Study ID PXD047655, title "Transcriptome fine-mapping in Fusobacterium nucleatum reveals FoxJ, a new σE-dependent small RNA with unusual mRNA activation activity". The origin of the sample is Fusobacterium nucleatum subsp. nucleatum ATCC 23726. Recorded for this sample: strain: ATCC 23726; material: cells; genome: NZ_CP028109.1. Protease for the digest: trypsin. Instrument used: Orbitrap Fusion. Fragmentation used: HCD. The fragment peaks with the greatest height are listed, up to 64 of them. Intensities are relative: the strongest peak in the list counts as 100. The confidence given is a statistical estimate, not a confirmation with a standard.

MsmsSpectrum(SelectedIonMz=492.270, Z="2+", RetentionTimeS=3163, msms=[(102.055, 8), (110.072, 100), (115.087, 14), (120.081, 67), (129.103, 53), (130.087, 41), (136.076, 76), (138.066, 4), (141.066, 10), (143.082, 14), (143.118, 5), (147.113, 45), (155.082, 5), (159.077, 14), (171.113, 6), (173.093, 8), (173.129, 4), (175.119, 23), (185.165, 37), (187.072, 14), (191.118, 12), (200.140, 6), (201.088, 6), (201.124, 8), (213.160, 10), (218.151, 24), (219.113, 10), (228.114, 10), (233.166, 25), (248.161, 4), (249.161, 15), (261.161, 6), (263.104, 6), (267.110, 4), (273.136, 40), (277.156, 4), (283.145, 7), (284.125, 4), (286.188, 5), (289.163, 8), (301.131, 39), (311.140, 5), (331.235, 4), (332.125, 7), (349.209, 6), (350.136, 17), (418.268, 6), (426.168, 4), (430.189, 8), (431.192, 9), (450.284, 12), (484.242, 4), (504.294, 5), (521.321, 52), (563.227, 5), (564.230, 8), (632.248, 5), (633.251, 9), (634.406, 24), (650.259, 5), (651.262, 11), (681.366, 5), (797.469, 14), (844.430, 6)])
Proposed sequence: GEYIAFKR (confidence 99%)
Mods: none; Formula: C46H70N12O12; Backbone bonds with an ion: 5 of 7; From protein: Glycine--tRNA ligase beta subunit (glyS, Q8RH44); Location: 109-116; Protein's organism: Fusobacterium nucleatum; Stretches of unproven order: G1-E2, F6-K7
Interpreted peaks:
| m/z | ion |
|---|---|
| 102.055 | Imm-E |
| 120.081 | Imm-F |
| 136.076 | Imm-Y |
| 159.077 | a2 |
| 175.119 | y1 |
| 187.072 | b2 |
| 261.161 | y4(2+) |
| 286.188 | y2-NH3 |
| 332.125 | b3-H2O |
| 350.136 | b3 |
| 450.284 | y3 |
| 504.294 | y4-NH3 |
| 521.321 | y4 |
| 634.406 | y5 |
| 797.469 | y6 |
Apparently also in the isolation window: HYFDSLAK (2+, m/z 490.75): y1 147.113, y2 218.151, b2 301.131, y3 331.235, y4 418.268, b4 563.227, b5 650.259